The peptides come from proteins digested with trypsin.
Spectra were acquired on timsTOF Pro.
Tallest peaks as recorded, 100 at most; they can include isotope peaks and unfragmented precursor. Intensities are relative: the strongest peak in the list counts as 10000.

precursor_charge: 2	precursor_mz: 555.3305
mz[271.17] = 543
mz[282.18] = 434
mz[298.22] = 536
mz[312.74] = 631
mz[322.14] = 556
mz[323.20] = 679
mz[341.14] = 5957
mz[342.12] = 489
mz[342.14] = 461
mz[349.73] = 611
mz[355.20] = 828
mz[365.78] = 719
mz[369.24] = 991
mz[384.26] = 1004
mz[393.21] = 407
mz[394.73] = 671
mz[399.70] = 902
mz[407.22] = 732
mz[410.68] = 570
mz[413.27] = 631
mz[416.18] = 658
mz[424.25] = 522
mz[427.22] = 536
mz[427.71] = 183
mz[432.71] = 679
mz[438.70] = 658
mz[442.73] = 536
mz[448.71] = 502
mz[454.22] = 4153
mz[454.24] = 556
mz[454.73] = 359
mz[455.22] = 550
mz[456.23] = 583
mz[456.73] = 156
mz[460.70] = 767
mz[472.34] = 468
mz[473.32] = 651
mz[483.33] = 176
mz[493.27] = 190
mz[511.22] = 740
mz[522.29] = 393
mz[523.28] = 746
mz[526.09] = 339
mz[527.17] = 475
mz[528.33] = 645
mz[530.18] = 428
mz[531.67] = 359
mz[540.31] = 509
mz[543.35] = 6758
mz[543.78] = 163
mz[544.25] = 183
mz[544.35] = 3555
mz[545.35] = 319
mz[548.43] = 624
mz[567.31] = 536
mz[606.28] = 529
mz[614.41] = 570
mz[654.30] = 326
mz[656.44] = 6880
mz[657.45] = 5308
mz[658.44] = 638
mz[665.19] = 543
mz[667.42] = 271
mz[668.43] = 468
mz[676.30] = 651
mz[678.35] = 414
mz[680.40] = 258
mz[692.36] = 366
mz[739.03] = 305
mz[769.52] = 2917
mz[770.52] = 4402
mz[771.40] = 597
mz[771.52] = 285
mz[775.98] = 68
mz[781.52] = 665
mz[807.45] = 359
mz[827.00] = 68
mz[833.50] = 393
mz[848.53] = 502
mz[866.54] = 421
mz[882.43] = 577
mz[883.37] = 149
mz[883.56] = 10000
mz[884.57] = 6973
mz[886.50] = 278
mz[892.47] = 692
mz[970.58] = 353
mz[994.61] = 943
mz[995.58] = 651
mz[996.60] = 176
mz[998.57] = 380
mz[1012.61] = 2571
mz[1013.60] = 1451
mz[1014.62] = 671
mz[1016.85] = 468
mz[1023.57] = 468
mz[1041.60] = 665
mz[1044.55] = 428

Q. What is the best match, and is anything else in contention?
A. PENLIAALLR
Est. probability: 0.99

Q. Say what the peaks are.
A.
543.35	y5
656.44	y6
769.52	y7
883.56	y8
1012.61	y9
341.14	b3
454.22	b4
567.31	b5
271.17	y2-NH3
384.26	y3-NH3
866.54	y8-NH3
994.61	y9-H2O
995.58	y9-NH3
692.36	b7-NH3
369.24	internal LIAA
455.22	b4 isotope
544.35	y5 isotope
884.57	y8 isotope
1013.60	y9 isotope

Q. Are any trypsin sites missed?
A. None.